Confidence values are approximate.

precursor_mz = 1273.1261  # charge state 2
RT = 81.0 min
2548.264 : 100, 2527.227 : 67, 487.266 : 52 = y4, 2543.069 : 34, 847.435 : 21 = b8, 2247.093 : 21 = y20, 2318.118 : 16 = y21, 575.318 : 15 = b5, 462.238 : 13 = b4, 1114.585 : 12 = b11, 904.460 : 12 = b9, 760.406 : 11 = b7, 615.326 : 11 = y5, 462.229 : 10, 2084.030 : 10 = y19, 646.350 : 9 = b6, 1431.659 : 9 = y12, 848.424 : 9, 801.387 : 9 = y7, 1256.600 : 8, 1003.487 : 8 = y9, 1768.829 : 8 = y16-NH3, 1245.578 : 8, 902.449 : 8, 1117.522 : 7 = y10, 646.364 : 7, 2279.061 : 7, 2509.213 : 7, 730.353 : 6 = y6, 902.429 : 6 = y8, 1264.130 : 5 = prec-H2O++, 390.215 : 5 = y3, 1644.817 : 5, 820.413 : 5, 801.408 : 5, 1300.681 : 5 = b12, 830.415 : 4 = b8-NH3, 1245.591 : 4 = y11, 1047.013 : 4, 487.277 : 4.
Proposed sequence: NLAYIANSGPLWQNTTADQPGWK
Estimated confidence: 99%
Modifications: none; Elemental formula: C115H169N31O35; Monoisotopic mass: 2544.2397 Da; Mass error: -0.8 ppm; Share of listed intensity explained: 50%; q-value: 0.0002; Protein match: Tail fiber protein (A0A6M4B7C7); Stretches of unproven order: N1-L2, P10-L11, G21-K23

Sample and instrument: The protease used was trypsin. The instrument was timsTOF HT.